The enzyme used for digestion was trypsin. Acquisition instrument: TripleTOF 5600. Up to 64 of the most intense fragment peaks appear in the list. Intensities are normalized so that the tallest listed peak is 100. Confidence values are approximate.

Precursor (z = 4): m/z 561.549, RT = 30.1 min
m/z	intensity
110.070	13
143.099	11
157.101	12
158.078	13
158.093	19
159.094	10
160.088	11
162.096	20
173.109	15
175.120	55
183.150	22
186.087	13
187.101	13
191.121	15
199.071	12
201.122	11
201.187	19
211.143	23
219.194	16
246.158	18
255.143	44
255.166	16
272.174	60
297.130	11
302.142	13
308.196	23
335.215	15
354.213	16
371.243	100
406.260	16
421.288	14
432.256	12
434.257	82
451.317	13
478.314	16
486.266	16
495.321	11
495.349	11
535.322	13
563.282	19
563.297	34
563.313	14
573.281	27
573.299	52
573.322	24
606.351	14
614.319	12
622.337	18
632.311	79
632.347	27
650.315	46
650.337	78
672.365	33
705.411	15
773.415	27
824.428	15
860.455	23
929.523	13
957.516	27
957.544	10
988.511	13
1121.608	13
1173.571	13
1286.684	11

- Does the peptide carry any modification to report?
  Yes, the peptide is modified: an iTRAQ 8-plex tag on the N-terminus.

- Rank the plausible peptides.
  [iTRAQ8plex]-EESPPLIGQQSTVSDVPR
Estimated confidence: 99%

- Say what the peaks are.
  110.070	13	none
143.099	11	none
157.101	12	none
158.078	13	none
158.093	19	y1-NH3
159.094	10	none
160.088	11	none
162.096	20	none
173.109	15	none
175.120	55	y1
183.150	22	int PL-CO
186.087	13	int GQ
187.101	13	none
191.121	15	none
199.071	12	none
201.122	11	int TV
201.187	19	none
211.143	23	int PL
219.194	16	none
246.158	18	none
255.143	44	y2-NH3
255.166	16	none
272.174	60	y2
297.130	11	none
302.142	13	none
308.196	23	int PPL
335.215	15	none
354.213	16	y3-NH3
371.243	100	y3
406.260	16	a1
421.288	14	none
432.256	12	none
434.257	82	b1
451.317	13	none
478.314	16	none
486.266	16	y4
495.321	11	none
495.349	11	none
535.322	13	none
563.282	19	none
563.297	34	b2
563.313	14	none
573.281	27	none
573.299	52	y5
573.322	24	none
606.351	14	none
614.319	12	none
622.337	18	a3
632.311	79	b3-H2O
632.347	27	none
650.315	46	none
650.337	78	b3
672.365	33	y6
705.411	15	none
773.415	27	y7
824.428	15	none
860.455	23	y8
929.523	13	a6
957.516	27	b6
957.544	10	none
988.511	13	y9
1121.608	13	none
1173.571	13	y11
1286.684	11	y12